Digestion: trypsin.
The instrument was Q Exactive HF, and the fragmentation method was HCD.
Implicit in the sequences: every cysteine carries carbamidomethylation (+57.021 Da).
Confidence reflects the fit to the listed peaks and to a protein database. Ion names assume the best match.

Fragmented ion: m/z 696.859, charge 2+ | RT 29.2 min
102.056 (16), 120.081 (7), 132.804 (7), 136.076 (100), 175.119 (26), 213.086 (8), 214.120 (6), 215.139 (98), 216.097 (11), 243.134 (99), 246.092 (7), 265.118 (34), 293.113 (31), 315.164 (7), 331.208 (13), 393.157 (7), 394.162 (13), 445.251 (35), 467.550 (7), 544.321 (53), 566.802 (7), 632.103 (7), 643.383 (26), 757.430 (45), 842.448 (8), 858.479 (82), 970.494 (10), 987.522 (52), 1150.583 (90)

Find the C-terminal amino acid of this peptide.
Arginine, symbol R.

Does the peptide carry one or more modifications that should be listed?
No, none.

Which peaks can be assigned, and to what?
imm. Y 136.076; b2 243.134; a2 215.139; y10 1150.583; y8 858.479; y5 544.321; y9 987.522; y7 757.430; y4 445.251; int EY-CO 265.118; int EY 293.113; y1 175.119; y6 643.383; imm. E 102.056; int YET 394.162; y3 331.208; int TN 216.097; y9-NH3 970.494; int TNV 315.164; int NV 214.120

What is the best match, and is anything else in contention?
LEYETNVVNGVR (confidence 0.99)

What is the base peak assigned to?
m/z 136.076 is labelled imm. Y, which refers to the immonium ion of tyrosine.

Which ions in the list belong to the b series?
b2.

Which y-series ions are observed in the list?
y1, y3, y4, y5, y6, y7, y8, y9 and y10.

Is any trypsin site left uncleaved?
None.